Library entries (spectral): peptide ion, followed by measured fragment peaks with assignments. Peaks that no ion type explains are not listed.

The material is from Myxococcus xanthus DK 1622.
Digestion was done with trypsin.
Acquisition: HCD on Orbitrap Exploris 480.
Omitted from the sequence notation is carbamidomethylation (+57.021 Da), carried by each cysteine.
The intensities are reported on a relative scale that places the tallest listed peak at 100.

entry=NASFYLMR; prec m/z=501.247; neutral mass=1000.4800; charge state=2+
255.109 10% b3-H2O / 273.124 3% b3 / 306.160 9% y2 / 398.172 4% int. SFY / 402.219 4% y3-NH3 / 419.242 20% y3 / 565.285 9% y4-NH3 / 582.309 44% y4 /
729.375 40% y5 / 799.395 5% y6-NH3 / 816.406 100% y6 / 887.454 10% y7
//
Assignment confidence: 0.99